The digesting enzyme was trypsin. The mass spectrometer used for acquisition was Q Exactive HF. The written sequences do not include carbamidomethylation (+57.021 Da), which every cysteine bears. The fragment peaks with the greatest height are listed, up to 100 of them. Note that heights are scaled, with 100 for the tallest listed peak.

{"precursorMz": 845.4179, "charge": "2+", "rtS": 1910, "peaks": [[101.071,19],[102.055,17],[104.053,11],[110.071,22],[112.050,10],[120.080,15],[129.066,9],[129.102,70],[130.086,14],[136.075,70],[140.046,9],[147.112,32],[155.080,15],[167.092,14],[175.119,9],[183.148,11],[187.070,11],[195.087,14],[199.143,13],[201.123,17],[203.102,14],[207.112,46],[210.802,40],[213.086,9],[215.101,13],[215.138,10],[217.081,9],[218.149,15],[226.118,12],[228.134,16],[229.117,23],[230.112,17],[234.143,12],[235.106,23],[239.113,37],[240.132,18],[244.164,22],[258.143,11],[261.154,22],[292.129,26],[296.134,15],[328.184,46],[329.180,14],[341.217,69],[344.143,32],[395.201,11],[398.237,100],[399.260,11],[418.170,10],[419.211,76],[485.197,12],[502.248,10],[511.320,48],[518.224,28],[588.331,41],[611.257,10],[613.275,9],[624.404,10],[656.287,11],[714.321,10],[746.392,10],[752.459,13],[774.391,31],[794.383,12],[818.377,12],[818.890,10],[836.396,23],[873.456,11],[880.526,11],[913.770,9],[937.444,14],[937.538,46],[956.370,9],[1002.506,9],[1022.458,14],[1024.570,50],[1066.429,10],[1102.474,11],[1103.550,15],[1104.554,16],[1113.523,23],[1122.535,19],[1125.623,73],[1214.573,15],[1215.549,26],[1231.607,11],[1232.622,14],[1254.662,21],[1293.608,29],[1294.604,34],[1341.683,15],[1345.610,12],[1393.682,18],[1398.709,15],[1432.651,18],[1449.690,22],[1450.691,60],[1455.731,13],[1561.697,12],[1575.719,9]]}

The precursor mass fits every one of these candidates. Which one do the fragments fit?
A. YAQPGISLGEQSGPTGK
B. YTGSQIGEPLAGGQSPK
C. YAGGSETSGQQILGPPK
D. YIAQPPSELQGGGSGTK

It is C, YAGGSETSGQQILGPPK.

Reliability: good
Peak assignments: immonium Q = 101.071, immonium E = 102.055, y1-H2O = 129.102, y1-NH3 = 130.086, immonium Y = 136.075, y1 = 147.112, a2 = 207.112, b2 = 235.106, y2 = 244.164, b3 = 292.129, y3 = 341.217, y4 = 398.237, b5-H2O = 418.170, y5 = 511.320, y6 = 624.404, y7 = 752.459, y8 = 880.526, y9 = 937.538, y10 = 1024.570, b11 = 1066.429, y11 = 1125.623, y12 = 1254.662, y13 = 1341.683, y14 = 1398.709, y15 = 1455.731